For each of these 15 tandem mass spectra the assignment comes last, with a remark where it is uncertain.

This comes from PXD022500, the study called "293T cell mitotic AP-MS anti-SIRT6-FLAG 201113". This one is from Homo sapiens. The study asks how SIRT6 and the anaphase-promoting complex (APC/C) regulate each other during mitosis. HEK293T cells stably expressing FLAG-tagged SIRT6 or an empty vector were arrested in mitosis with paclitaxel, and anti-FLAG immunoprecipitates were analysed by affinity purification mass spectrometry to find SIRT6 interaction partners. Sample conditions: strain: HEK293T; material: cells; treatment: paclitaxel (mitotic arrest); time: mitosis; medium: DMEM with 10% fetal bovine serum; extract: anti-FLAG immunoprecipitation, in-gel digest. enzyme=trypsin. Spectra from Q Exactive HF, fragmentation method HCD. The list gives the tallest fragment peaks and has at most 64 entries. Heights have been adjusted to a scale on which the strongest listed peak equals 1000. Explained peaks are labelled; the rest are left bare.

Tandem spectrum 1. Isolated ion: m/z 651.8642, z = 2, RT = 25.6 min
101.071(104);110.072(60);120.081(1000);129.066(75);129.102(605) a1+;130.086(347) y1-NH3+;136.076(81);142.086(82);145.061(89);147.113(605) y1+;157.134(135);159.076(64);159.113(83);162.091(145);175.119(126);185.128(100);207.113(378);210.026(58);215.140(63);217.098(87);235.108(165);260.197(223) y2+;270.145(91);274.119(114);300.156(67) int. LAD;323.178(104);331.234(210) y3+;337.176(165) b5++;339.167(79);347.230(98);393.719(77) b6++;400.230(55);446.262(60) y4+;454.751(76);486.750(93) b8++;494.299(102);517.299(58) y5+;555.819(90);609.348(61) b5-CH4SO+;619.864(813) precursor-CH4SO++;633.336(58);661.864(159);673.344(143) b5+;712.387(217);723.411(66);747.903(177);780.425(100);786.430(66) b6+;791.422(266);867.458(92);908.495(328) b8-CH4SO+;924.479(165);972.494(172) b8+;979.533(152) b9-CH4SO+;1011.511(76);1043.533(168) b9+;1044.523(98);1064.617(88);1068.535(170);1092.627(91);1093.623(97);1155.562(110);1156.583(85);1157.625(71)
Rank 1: [Carbamidomethyl]-VRM[Oxidation]NVLADALK, 0.55

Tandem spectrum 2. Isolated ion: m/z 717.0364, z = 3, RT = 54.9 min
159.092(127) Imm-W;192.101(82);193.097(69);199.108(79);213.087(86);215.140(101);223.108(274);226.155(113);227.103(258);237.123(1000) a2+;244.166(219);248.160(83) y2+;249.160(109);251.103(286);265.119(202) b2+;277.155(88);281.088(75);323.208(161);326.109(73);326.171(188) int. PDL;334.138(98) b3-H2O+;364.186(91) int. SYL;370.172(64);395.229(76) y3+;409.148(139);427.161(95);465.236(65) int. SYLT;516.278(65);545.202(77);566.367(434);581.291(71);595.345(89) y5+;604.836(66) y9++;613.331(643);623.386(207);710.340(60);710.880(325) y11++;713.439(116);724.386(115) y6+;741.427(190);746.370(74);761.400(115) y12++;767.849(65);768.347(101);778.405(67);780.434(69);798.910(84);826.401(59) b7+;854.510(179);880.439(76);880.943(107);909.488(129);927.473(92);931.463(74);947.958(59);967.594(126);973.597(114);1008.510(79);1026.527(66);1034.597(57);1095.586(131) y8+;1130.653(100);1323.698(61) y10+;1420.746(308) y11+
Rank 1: TYSYLTPDLWK[Carbamidomethyl]ETVFTK, 0.75

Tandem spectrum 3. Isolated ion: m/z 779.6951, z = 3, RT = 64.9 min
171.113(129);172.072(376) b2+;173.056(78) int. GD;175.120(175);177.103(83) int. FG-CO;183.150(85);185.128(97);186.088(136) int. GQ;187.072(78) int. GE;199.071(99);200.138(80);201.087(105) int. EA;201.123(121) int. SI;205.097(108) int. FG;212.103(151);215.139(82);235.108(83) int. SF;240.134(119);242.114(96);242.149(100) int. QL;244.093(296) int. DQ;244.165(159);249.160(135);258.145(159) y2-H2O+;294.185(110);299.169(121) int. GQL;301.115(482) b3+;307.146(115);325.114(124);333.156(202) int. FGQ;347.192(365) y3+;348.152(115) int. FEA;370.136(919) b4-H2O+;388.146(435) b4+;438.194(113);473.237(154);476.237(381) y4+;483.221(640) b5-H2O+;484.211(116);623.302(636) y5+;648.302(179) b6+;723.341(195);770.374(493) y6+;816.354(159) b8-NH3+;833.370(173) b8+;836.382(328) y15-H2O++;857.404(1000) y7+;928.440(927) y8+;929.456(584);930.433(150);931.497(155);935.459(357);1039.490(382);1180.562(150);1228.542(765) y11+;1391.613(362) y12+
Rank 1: [Carbamidomethyl]-GGESIFGQLYGDQASFFEAEK, 0.70

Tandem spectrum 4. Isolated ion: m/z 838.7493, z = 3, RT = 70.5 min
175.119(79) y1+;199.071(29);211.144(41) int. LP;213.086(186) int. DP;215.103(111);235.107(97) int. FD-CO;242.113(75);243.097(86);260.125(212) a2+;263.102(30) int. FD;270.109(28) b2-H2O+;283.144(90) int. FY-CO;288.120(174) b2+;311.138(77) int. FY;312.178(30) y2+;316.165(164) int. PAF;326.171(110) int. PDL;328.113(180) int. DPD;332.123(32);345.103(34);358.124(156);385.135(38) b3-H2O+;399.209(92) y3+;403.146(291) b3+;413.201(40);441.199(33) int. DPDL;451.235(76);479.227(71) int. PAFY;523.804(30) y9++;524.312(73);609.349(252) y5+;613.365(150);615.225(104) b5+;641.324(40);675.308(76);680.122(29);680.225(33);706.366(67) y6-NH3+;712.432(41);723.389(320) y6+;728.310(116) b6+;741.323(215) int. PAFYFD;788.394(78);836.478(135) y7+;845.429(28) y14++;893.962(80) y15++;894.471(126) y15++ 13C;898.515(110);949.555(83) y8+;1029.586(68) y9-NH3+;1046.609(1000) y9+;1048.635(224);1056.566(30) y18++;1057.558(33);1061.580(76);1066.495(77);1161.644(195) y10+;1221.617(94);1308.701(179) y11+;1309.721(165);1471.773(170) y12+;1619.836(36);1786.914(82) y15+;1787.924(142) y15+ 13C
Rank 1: [Carbamidomethyl]-TEDPDLPAFYFDPLINPISHR, 0.60 or TE[Carbamidomethyl]DPDLPAFYFDPLINPISHR, 0.15

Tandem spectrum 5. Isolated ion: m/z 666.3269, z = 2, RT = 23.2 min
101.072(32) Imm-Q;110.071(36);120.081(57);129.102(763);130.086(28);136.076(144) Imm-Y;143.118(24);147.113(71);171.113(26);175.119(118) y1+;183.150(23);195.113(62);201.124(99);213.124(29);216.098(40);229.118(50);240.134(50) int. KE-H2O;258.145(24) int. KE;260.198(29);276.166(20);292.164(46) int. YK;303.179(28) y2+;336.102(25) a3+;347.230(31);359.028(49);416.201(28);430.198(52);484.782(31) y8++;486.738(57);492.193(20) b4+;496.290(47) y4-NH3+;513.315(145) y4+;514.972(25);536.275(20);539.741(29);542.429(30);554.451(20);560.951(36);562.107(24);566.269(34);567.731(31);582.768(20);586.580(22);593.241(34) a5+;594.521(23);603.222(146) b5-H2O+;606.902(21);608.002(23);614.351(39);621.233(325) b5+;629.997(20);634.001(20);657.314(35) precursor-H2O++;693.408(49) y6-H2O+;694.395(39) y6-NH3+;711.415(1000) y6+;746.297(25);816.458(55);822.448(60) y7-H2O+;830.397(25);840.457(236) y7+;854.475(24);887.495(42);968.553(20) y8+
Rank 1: C[Pyro-carbamidomethyl]GYKEPTPIQR, 0.70

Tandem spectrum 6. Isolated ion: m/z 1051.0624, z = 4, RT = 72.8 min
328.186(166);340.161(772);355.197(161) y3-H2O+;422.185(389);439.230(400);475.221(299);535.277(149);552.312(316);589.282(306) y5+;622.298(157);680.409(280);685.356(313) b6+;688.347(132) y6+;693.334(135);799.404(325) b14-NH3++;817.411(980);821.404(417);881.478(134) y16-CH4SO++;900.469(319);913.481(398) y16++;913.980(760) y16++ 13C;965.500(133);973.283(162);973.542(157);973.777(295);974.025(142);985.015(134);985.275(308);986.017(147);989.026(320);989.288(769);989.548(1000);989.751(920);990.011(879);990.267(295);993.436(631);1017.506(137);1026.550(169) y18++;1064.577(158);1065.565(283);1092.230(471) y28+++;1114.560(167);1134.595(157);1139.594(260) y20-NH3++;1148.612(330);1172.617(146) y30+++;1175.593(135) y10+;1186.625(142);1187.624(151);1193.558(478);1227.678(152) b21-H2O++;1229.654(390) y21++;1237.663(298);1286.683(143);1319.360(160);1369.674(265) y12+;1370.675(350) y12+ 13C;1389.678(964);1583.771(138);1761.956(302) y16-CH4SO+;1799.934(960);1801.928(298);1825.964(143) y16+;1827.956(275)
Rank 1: VFPNQVLKPFLEDSKYQN[Deamidated]LLPLFVGHNM[Oxidation]LLVSEEPK picked at isotope +1, 0.50 or VFPNQVLKPFLEDSKYQNLLPLFVGHNM[Oxidation]LLVSEEPK picked at isotope +2, 0.30 or VFPNQVLKPFLEDSKYQ[Deamidated]NLLPLFVGHNM[Oxidation]LLVSEEPK picked at isotope +1, 0.10

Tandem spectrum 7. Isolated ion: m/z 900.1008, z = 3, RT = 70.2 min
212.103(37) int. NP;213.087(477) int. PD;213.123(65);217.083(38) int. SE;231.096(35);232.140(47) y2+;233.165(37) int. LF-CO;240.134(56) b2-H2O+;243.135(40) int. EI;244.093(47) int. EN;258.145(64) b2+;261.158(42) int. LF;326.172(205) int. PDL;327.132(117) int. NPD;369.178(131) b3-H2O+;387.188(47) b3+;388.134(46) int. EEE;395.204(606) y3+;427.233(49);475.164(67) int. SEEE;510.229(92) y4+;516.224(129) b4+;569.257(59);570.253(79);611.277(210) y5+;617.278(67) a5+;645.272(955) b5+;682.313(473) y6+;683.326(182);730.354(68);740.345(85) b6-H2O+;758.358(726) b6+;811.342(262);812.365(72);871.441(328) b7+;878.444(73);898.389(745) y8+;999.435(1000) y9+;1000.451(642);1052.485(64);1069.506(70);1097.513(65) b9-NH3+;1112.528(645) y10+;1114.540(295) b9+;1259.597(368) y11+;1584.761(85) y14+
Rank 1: [Carbamidomethyl]-LSEEEILENPDLFLTSEATDYGR, 0.70

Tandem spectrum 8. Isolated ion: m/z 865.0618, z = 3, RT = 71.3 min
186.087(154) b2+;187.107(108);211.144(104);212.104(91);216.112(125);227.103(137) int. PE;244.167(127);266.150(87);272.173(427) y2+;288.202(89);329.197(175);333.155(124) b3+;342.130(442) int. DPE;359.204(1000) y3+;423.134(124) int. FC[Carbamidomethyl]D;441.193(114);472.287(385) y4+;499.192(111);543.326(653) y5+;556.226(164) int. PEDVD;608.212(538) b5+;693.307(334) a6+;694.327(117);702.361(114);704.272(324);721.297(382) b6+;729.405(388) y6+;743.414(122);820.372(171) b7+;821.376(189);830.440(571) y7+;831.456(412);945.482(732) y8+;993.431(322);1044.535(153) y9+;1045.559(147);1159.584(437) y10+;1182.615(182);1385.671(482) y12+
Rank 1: [Carbamidomethyl]-GAFC[Carbamidomethyl]DLVWSDPEDVDTWAISPR, 0.70

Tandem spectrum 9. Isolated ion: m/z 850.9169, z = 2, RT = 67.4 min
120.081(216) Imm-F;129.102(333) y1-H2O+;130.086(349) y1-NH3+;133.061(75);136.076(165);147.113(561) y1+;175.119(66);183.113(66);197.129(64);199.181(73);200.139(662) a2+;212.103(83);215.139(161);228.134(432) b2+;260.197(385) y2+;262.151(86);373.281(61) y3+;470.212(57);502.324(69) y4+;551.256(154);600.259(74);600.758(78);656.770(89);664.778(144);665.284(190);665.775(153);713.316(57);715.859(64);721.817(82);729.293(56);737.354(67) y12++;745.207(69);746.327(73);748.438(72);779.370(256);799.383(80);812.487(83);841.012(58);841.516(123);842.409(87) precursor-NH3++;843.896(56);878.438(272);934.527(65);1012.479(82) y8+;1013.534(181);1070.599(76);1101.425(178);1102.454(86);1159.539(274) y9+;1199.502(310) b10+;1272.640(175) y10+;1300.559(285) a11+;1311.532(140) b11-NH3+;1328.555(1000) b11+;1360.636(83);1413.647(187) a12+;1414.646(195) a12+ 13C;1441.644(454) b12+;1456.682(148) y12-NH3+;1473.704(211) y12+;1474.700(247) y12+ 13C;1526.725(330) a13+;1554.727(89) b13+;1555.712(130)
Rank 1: NLNSLFNNMEELIK with a sodium ion in place of a proton (+21.982 Da); the site is not settled, 0.90

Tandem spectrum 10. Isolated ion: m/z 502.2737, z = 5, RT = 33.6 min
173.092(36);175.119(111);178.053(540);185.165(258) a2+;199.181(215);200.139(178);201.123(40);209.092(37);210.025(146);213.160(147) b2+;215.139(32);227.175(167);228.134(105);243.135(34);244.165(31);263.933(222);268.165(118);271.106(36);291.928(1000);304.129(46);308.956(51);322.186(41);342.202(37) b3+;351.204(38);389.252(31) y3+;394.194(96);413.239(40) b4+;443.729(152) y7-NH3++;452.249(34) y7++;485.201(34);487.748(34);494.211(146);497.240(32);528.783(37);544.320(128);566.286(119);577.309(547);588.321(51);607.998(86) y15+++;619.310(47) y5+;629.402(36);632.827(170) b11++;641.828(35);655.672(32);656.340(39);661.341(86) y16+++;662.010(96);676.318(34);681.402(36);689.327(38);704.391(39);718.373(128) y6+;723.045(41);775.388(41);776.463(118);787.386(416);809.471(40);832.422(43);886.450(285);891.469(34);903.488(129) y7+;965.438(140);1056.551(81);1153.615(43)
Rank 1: LVEALC[Carbamidomethyl]AEHQINLIK[Carbamidomethyl]VDDNKK, 0.60 or LVEALC[Carbamidomethyl]AEHQINLIKVDD[Carbamidomethyl]NKK, 0.05 or LVEALC[Carbamidomethyl]AEHQINLIKVD[Carbamidomethyl]DNKK, 0.05

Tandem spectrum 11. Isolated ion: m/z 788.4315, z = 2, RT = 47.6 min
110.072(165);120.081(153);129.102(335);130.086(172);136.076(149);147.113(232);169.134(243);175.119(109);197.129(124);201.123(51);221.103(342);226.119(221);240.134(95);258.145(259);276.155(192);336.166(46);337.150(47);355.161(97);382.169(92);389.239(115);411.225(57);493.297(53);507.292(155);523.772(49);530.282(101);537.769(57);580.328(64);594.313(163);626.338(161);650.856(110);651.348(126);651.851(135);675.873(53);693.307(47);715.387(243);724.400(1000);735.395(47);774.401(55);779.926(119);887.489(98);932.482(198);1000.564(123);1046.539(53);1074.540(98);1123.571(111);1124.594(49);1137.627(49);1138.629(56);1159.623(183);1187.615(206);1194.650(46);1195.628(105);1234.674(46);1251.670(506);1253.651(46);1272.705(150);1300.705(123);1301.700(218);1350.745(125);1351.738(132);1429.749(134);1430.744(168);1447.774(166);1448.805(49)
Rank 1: no reliable match

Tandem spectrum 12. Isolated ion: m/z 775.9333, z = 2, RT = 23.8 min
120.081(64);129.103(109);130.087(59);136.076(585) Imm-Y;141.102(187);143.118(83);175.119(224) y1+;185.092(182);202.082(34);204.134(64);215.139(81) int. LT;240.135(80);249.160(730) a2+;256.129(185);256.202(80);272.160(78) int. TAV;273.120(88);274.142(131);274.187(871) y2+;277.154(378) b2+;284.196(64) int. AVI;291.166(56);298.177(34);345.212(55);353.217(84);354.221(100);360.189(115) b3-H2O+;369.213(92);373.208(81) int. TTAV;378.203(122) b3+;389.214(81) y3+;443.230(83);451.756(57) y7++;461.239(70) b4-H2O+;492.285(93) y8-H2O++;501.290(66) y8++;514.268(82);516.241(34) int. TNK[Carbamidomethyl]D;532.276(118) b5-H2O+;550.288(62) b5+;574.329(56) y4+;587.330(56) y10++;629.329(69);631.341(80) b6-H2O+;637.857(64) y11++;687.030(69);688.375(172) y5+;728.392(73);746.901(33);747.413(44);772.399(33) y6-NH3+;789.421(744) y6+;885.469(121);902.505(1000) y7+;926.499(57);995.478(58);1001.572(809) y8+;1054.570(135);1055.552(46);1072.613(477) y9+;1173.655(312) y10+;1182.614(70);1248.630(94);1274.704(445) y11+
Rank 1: YLTTAVITNK[Carbamidomethyl]DVR, 0.70

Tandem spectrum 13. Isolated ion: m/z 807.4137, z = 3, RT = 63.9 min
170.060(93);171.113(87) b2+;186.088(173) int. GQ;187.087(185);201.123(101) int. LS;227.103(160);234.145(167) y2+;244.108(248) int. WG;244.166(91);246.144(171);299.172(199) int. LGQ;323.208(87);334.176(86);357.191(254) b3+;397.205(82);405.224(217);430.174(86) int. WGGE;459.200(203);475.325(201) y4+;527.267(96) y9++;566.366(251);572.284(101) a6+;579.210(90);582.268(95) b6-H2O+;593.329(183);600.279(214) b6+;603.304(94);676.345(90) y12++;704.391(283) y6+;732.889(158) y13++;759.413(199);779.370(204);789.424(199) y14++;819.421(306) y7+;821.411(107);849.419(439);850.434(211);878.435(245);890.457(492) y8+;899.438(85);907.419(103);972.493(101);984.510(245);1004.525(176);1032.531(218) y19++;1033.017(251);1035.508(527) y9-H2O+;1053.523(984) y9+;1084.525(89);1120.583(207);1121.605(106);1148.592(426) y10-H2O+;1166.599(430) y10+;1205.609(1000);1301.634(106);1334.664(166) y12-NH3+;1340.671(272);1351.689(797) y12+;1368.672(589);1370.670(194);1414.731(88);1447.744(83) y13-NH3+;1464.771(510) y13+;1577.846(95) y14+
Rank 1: GLWGGEGWILGQIYAN[Deamidated]NDKLSK, 0.95

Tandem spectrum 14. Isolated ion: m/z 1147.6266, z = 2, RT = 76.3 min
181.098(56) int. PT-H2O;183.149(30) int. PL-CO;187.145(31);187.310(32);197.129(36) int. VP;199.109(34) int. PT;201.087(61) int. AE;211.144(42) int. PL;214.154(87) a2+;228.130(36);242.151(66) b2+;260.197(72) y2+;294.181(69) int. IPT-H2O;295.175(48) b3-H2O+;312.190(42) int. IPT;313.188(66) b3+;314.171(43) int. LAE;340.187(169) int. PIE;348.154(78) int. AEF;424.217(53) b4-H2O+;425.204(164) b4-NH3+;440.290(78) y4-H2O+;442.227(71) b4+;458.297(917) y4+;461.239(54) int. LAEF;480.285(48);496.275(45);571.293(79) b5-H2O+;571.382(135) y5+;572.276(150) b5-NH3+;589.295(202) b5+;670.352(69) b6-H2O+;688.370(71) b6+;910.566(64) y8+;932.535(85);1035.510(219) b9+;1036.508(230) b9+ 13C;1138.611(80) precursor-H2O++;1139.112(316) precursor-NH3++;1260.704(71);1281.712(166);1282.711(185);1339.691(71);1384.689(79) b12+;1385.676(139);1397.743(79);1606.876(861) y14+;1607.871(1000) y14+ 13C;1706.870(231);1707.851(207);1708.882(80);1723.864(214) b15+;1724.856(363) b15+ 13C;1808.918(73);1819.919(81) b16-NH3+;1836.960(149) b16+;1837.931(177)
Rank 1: QLAEFVPLDYSVPIEIPTIK plus a sodium ion in place of a proton (+21.982 Da), site not determined, 0.90

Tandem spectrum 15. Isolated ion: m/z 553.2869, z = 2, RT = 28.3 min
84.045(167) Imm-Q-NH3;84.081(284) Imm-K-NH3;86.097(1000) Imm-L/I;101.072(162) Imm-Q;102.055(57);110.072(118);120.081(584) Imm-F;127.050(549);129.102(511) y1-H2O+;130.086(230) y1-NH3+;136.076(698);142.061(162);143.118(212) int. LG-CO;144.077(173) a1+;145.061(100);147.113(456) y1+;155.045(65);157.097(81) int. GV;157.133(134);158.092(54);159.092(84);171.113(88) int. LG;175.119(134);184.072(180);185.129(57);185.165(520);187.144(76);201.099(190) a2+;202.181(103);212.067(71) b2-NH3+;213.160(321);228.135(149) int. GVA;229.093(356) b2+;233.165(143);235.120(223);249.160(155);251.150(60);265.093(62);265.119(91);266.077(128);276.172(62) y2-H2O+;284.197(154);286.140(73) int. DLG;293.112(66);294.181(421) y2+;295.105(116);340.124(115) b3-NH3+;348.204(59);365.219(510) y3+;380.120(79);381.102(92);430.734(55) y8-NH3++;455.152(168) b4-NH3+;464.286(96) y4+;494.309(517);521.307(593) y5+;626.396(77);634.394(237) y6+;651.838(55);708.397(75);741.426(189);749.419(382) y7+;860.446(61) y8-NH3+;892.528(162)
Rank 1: [Carbamidomethyl]-NGQDLGVAFK, 0.45